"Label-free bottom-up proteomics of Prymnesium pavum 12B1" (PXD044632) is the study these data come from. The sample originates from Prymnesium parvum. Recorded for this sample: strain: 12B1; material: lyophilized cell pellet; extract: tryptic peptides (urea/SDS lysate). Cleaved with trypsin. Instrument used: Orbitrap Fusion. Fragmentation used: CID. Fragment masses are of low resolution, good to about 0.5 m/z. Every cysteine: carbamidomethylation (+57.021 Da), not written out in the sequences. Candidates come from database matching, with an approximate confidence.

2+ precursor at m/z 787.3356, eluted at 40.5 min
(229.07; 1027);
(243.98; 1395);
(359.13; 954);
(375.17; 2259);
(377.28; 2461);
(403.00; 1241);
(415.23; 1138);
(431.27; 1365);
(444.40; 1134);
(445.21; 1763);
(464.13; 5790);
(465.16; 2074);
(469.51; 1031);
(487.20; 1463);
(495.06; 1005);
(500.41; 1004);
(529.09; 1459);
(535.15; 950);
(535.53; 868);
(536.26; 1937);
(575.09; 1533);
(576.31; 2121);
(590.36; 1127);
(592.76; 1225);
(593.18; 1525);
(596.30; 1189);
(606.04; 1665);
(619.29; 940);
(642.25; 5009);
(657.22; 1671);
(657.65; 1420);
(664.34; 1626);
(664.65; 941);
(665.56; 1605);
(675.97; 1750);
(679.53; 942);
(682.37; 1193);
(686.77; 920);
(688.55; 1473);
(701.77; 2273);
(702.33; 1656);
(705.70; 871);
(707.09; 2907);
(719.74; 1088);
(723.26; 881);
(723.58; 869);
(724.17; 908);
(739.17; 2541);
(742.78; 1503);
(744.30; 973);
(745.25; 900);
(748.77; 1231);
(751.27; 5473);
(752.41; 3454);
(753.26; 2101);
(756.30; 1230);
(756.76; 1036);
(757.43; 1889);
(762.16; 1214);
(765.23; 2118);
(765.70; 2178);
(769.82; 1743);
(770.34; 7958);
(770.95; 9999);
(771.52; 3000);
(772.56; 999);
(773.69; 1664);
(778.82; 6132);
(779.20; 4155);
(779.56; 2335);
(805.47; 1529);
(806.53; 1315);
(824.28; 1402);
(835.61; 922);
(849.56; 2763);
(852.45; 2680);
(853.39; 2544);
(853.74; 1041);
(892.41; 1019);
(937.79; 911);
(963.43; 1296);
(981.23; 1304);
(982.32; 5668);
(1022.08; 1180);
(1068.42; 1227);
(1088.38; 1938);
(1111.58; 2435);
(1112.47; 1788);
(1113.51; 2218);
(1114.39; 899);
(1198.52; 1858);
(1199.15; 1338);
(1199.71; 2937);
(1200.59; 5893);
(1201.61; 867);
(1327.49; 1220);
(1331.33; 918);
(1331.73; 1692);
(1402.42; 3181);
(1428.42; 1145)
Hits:
* TAAMSMETSEASETK, 0.99
Modified residues: none | Molecular formula: C61H104N16O28S2 | Theoretical neutral mass: 1572.6647 Da | Explained intensity: 22% | From protein: Myosin motor domain-containing protein (AB1Y20_003988, A0AB34J8H1) | Residues: 3857-3871 | Organism: Prymnesium parvum | Order taken from the database: T1-A3, S5-M6, E13-K15
Annotated peaks:
  778.82 precursor-H2O(2+)
  464.13 y4
  751.27 y7
  779.20 precursor-NH3(2+)
  752.41 y7 13C
  1199.71 y11
  852.45 y8
  377.28 y3
  375.17 b4
  465.16 y4 13C
  664.34 y6
  593.18 b6
  243.98 b3
  892.41 b9-H2O
  535.15 y5